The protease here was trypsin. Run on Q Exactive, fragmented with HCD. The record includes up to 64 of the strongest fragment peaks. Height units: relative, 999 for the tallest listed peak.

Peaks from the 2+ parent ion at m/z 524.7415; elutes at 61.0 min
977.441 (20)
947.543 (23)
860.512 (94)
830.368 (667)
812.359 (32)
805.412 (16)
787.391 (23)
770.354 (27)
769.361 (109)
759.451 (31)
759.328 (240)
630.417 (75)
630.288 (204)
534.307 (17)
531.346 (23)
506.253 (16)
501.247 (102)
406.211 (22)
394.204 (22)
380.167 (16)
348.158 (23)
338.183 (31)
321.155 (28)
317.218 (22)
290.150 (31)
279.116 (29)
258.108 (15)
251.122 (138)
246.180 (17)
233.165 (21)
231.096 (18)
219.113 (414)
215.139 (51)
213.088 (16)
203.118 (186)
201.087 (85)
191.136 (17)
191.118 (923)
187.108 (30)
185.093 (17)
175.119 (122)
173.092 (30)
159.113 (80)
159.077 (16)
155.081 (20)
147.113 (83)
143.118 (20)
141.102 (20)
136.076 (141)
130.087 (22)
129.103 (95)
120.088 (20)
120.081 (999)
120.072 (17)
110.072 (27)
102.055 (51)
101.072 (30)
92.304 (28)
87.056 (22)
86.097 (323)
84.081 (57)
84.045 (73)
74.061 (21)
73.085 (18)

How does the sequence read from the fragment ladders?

Charge 2+ and m/z 524.7415 put the neutral mass of the precursor at 1047.468 Da.

y series, read from the C-terminus, beginning at water plus a proton (19.018):
y1 175.119: +156.101 = R
y2 338.183: +163.064 = Y
y3 501.247: +163.064 = Y
y4 630.288: +129.041 = E
y5 759.328: +129.040 = E
y6 830.368: +71.040 = A
y7 977.441: +147.073 = F
Last y -> MH+ (whole peptide): 71.03 = A

b ions read from the N-terminal end; the starting point is a proton (1.007):
b2 219.113: +218.106 = a gap (could be A + F, in either order)
b3 290.150: +71.037 = A

Record: peptide AFAEEYYR, matched; mass 1047.466 Da, calculated.

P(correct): 0.99
Annotated peaks: {"84.045": "immonium E-18", "102.055": "immonium E", "120.081": "immonium F", "136.076": "immonium Y", "173.092": "internal AE-28", "175.119": "y1", "191.118": "a2", "201.087": "internal AE", "219.113": "b2", "290.150": "b3", "321.155": "y2-17", "338.183": "y2", "348.158": "internal FAE", "380.167": "y5^2+", "501.247": "y3", "630.288": "y4", "759.328": "y5", "812.359": "y6-18", "830.368": "y6", "977.441": "y7"}